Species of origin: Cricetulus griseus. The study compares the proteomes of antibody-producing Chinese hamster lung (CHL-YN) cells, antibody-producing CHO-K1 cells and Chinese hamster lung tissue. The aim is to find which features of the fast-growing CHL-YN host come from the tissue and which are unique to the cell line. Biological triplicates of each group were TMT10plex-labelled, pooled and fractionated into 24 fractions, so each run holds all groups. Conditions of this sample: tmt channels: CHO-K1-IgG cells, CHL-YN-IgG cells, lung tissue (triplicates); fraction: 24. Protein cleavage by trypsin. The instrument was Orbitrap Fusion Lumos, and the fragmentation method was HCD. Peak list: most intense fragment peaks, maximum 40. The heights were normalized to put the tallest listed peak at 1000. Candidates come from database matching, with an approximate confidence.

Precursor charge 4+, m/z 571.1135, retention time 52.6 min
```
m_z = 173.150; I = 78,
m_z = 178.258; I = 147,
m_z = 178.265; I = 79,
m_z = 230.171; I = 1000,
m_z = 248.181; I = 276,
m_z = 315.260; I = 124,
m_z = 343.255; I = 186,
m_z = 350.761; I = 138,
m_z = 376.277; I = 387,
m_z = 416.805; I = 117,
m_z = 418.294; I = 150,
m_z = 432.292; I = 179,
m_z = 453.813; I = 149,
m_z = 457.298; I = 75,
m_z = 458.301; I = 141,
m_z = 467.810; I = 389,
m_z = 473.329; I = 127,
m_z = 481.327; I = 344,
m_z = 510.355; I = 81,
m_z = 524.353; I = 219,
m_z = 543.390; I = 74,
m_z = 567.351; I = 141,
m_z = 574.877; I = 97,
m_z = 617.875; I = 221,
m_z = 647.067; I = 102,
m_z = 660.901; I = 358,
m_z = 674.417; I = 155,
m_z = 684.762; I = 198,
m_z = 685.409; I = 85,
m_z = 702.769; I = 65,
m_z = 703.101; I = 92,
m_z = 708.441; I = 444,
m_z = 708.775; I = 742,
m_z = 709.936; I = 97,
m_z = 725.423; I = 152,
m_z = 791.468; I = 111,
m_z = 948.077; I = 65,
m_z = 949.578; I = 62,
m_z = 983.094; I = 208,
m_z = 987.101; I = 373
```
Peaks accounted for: y1 376.277 | y3++ 416.805 | y4++ 481.327 | y6++ 567.351 | y7++ 617.875 | y8++ 674.417 | y9++ 709.936 | y10++ 791.468 | y11+++ 647.067 | b1 343.255 | b2++ 350.761 | b3++ 432.292 | b4++ 467.810 | b5++ 524.353 | b6++ 574.877 | b8++ 660.901 | b9++ 725.423 | a1 315.260 | tag ion 230.171
Proposed sequence: (tmt)-LK(tmt)YALTGDEVK(tmt)K(tmt)
Estimated probability: 0.50
Close rivals: (tmt)-IK(tmt)YALTGDEVK(tmt)K(tmt), 0.50
I/L variants: identical fragment masses.